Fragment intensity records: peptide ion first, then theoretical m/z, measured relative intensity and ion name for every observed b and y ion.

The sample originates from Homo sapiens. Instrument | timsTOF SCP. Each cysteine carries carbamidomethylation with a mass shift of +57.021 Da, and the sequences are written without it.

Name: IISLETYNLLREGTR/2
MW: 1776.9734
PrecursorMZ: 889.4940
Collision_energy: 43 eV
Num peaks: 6
314.207 100 b3
333.188 88 y3
462.231 81 y4
556.334 73 b5
820.445 18 b7
934.488 58 b8

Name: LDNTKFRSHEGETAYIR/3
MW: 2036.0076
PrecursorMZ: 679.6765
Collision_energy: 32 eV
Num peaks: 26
229.118 60 b2
288.203 33 y2
343.161 36 b3
444.209 38 b4
451.266 30 y3
522.303 100 y4
538.262 89 y9++
550.286 37 b9++
572.304 35 b5
614.807 44 b10++
623.351 36 y5
643.318 45 b11++
659.829 53 y11++
707.839 40 b12++
733.363 65 y12++
752.394 33 y6
758.363 26 b13++
793.882 60 b14++
797.410 24 y13++
809.415 44 y7
847.934 20 y14++
875.413 38 b15++
875.473 45 b7
904.956 42 y15++
938.458 21 y8
962.469 54 y16++

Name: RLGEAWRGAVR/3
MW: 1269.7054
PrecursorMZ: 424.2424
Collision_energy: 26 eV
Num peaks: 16
270.192 52 b2
274.187 50 y2
327.214 56 b3
345.224 36 y3
357.190 20 b6++
372.717 71 y6++
402.246 73 y4
408.235 100 y7++
456.257 44 b4
463.751 62 b8++
499.270 66 b9++
501.267 67 y9++
527.294 52 b5
557.809 74 y10++
558.347 36 y5
713.373 20 b6

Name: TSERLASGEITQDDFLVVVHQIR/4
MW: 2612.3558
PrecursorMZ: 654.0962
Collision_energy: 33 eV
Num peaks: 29
288.203 13 y2
294.161 28 b5++
376.232 48 y6++
401.706 40 b8++
416.262 86 y3
425.767 44 y7++
466.228 27 b9++
474.231 25 b4
482.309 54 y8++
522.770 28 b10++
553.320 73 y4
555.843 49 y9++
573.293 16 b11++
587.315 42 b5
613.356 45 y10++
652.389 50 y5
658.352 5 b6
670.870 33 y11++
734.899 13 y12++
745.384 14 b7
751.457 19 y6
785.423 24 y13++
802.405 29 b8
841.965 40 y14++
850.526 31 y7
931.448 100 b9
1044.532 46 b10
1145.580 20 b11
1225.705 23 y10

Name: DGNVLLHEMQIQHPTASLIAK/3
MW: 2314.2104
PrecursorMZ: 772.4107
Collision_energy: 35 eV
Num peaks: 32
218.150 28 y2
287.099 100 b3
331.234 43 y3
386.167 53 b4
400.747 58 y8++
444.318 26 y4
469.277 59 y9++
499.251 43 b5
505.242 56 b9++
531.350 18 y5
533.306 41 y10++
569.271 43 b10++
589.848 41 y11++
602.387 25 y6
612.335 69 b6
689.843 43 b12++
703.435 30 y7
719.398 23 y13++
758.372 43 b13++
783.919 32 y14++
800.488 68 y8
852.448 51 y15++
878.437 21 b8
908.991 33 y16++
936.457 40 b17++
937.547 27 y9
965.533 29 y17++
992.999 28 b18++
1009.477 5 b9
1049.541 36 b19++
1065.605 50 y10
1137.536 29 b10

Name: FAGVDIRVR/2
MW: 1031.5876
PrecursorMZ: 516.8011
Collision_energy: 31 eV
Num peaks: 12
219.113 7 b2
274.187 37 y2
276.134 100 b3
375.203 51 b4
430.288 7 y3
490.230 62 b5
543.373 78 y4
658.399 60 y5
757.468 18 y6
759.415 24 b7
814.489 38 y7
885.526 24 y8

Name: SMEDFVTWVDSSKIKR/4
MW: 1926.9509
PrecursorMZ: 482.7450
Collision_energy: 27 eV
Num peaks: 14
219.080 25 b2
359.732 71 y6++
416.298 43 y3
417.246 100 y7++
463.149 46 b4
466.780 87 y8++
544.393 45 y4
559.819 69 y9++
610.218 52 b5
610.343 60 y10++
709.286 7 b6
718.457 44 y6
833.484 36 y7
932.552 29 y8